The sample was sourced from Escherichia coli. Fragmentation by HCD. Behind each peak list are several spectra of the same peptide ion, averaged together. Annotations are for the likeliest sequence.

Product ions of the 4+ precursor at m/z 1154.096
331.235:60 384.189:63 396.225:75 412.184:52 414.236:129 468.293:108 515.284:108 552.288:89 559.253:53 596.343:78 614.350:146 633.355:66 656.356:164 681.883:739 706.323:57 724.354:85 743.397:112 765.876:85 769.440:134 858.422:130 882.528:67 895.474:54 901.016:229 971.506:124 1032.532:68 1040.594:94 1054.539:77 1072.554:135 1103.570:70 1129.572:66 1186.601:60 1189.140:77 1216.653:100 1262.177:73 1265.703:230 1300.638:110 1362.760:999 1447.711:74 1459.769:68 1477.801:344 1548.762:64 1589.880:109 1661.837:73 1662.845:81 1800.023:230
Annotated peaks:
331.235: y3 +AIK
468.293: y4 +H
656.356: y6 +GM
769.440: y7 +L
882.528: y8 +I
1040.594: y10 +SA
1265.703: y12 +PQ
633.355: y12++
1362.760: y13 +P
681.883: y13++
1589.880: y15 +IN
1800.023: y17 +PI
1262.177: y24++
414.236: b4
515.284: b5 +T
614.350: b6 +V
743.397: b7 +E
858.422: b8 +D
971.506: b9 +L
1072.554: b10 +T
1129.572: b11 +G
1186.601: b12 +G
1300.638: b13 +N
1447.711: b14 +F
724.354: b14++
1548.762: b15 +T
1661.837: b16 +I
1459.769: y14-NH3
396.225: b4-H2O
596.343: b6-H2O
1054.539: b10-H2O
765.876: b15-H2O++
384.189: int(PQSA)
1662.845: b16 isotope
Top hit: DGKLTVEDLTGGNFTITN[Deamidated]GGVFGSLMSTPIINPPQSAILGMHAIK (toss-up) or DGKLTVEDLTGGNFTITNGGVFGSLMSTPIIN[Deamidated]PPQSAILGMHAIK (toss-up)
The site of the modification is ambiguous.
Protein match: Dihydrolipoyllysine-residue succinyltransferase component of 2-oxoglutarate dehydrogenase complex (sucB, P0AFG6); Species: Escherichia coli